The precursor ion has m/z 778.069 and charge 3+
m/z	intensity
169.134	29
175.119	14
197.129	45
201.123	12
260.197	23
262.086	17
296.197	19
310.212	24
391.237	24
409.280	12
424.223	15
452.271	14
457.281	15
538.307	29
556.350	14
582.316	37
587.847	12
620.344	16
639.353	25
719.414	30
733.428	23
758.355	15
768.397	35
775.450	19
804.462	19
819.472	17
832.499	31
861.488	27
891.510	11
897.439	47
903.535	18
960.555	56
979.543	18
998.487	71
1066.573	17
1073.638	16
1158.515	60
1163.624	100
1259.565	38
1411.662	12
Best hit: VPVLFYLAGLTC[Carbamidomethyl]TEETFMIK
Posterior probability: 99%
Chemical formula: C109H170N22O30S2 | Calculated monoisotopic mass: 2331.1895 Da | Backbone bonds with an ion: 17 of 19 | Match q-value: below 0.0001 | Protein match: S-formylglutathione hydrolase (fghA, Q0K1Y9) | Residues: 44-63 | Organism: Cupriavidus necator | Neutral mass: 2331.185 Da
Interpreted peaks:
- a2, 169.134
- b2, 197.129
- y2, 260.197
- int TC[Carbamidomethyl], 262.086
- b3, 296.197
- int PVL, 310.212
- y3, 391.237
- b4, 409.280
- int LFY, 424.223
- int PVLF, 457.281
- y4, 538.307
- b5, 556.350
- int PVLFY, 620.344
- y5, 639.353
- b6, 719.414
- int PVLFYL, 733.428
- y6, 768.397
- b7, 832.499
- y7, 897.439
- b8, 903.535
- b9, 960.555
- y8, 998.487
- b10, 1073.638
- y9, 1158.515
- y10, 1259.565
- y12-H2O, 1411.662

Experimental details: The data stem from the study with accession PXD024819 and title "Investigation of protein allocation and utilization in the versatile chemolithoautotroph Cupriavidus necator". Taxon: Cupriavidus necator H16. Sample details: strain: H16 (DSM 428); genome: GCA_000009285.2; material: whole cells; setting: chemostat steady state; medium: minimal medium, ammonium limitation (fructose carbon source); dilution rate: 0.20 per hour. The proteins underwent trypsin digestion. Mass spectrometer: Q Exactive HF. Fragmentation method: HCD.